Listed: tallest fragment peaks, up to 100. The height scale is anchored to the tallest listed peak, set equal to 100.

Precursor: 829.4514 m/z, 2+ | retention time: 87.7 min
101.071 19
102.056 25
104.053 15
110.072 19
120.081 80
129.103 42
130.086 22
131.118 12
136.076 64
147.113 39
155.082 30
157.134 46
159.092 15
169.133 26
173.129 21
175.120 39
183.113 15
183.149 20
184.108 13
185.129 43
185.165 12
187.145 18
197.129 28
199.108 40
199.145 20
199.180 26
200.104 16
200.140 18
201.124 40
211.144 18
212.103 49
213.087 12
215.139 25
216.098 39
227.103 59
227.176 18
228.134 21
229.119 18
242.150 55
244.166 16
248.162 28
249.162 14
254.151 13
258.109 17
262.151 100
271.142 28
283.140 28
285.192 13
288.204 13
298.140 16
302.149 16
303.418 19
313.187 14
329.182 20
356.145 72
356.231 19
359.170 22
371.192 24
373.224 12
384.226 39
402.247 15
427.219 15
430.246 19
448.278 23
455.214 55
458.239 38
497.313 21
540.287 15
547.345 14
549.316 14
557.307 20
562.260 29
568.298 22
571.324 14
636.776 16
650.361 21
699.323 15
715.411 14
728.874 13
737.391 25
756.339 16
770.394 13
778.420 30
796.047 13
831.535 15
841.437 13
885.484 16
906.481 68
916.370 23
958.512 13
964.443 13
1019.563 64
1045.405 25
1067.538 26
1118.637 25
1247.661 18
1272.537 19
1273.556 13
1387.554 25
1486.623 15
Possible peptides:
* ALPEEVIQQTFNLR 99%
PTMs: none; Precursor mass error: +2.8 ppm; Explained intensity: 27%; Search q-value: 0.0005; Peptide ends: one end was not made by the enzyme
Ion assignments:
* 175.120 = y1 +R
* 288.204 = y2 +L
* 402.247 = y3 +N
* 549.316 = y4 +F
* 650.361 = y5 +T
* 778.420 = y6 +Q
* 906.481 = y7 +Q
* 1019.563 = y8 +I
* 1118.637 = y9 +V
* 737.391 = y12++ +PEE
* 185.129 = b2 +AL
* 728.874 = y12-NH3++
* 157.134 = a2
* 356.145 = PEE internal
* 455.214 = PEEV internal
* 568.298 = PEEVI internal
* 101.071 = imm Q
* 102.056 = imm E
* 120.081 = imm F

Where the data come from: Proteolytic enzyme: trypsin. Fragmentation | HCD.